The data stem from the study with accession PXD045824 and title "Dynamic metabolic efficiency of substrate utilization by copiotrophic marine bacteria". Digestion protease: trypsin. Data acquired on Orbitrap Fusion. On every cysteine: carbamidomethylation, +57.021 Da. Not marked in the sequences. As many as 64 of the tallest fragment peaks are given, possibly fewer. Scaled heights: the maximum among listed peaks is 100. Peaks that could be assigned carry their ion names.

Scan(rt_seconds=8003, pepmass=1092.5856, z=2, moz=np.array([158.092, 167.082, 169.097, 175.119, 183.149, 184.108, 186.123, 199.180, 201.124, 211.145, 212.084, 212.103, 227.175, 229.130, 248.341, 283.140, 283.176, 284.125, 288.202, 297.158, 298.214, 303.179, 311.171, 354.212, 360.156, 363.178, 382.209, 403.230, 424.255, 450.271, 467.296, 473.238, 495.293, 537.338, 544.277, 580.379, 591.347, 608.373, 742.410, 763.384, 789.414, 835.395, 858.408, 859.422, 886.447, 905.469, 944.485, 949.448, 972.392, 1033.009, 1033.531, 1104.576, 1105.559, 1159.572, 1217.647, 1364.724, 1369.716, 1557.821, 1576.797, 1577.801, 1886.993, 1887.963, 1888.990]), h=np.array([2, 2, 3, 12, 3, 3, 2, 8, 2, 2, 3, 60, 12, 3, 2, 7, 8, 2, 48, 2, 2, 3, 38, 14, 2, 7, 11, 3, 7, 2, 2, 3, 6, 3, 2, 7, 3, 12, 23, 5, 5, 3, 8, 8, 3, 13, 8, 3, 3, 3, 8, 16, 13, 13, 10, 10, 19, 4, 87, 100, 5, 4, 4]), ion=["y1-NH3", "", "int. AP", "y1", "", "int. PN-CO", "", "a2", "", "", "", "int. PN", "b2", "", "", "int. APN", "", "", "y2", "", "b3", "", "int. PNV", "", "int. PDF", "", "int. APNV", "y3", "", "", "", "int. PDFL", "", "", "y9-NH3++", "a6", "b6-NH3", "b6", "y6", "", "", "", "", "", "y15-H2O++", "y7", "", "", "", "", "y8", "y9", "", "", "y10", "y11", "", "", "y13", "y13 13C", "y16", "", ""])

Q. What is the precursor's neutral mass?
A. 2183.157 Da, from (m/z − 1.00728) × 2.

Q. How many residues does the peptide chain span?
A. Its length is 19 residues.

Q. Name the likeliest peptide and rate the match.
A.
* LLAPNVPDFLAQYPEIDIR: very high

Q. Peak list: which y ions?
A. y1, y2, y3, y6, y7, y8, y9, y10, y11, y13 and y16.

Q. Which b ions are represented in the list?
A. b2, b3 and b6.

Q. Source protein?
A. Transcriptional regulator, LysR family (SPO0870, Q5LV32, Ruegeria pomeroyi), residues 106 to 124.

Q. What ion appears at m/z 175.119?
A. At m/z 175.119: y1, corresponding to the last residue (R), charge 1+.